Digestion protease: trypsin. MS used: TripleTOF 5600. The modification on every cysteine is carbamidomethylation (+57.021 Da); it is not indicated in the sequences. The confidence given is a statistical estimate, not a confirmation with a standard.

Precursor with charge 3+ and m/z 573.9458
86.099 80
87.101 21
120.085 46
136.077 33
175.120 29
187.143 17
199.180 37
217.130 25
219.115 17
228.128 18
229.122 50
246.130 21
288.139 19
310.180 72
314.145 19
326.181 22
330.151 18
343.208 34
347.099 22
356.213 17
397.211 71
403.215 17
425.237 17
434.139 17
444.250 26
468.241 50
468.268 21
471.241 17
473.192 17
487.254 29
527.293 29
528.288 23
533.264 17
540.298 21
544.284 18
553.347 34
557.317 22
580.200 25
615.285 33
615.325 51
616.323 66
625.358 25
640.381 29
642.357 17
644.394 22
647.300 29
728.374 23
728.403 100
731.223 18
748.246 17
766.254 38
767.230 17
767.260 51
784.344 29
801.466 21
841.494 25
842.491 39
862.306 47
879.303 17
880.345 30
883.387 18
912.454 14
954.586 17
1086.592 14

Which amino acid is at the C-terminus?
K (lysine).

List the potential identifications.
MNSSCADILLFASYK
How sure: 0.90

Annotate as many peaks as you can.
310.180	y2
397.211	y3
468.241	y4
615.325	y5
728.403	y6
841.494	y7
954.586	y8
580.200	b5
766.254	b7
748.246	b7-H2O
862.306	b8-NH3
434.139	int(SCAD)
86.099	L/I immonium
136.077	Y immonium